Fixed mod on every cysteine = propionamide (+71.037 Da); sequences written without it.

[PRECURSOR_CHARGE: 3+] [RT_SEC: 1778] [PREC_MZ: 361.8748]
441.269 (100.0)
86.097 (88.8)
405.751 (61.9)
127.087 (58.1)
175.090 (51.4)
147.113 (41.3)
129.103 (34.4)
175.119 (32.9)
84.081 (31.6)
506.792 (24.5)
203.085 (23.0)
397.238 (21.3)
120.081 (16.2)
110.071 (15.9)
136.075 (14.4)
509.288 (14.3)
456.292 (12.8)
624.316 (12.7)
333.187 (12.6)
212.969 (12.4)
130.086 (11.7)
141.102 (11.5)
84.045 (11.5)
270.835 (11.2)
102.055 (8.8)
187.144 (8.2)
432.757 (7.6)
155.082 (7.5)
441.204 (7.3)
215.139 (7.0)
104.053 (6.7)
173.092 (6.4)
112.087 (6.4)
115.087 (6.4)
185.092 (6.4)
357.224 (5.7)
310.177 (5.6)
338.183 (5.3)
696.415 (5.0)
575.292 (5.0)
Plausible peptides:
1) AMAPTRPLAR, confident, 99%
PTMs: none
Molecular formula: C46H82N16O12S
Mass error: +0.6 ppm
Backbone bonds with an ion: 6 of 9
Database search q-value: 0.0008
Source protein: Ladinin 1 (LAD1, A0A3S5ZP82)
Location: 225-234
Protein's organism: Bos taurus
Precursor neutral mass: 1082.603 Da
Order not shown by the fragments: T5-R6, P7-A9
Fragment assignments:
ion	m/z
imm. L/I	86.097
imm. M	104.053
imm. R-17	112.087
a2	175.090
y1	175.119
b2	203.085
y7^3	270.835
y6^2	357.224
y7-17^2	397.238
y7^2	405.751
y8-17^2	432.757
y8^2	441.269
y4	456.292
y9^2	506.792
y6-17	696.415

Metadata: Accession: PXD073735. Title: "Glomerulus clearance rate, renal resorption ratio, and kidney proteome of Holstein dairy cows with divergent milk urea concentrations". Sampled organism(s): Bos taurus. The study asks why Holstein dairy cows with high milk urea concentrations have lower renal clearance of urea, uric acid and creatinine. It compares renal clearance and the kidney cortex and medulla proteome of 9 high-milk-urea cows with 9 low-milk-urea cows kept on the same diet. Sample conditions: strain: German Holstein; material: kidney cortex and medulla; medium: total mixed ration, 15% crude protein. The proteins underwent trypsin digestion. Which instrument? Q Exactive HF.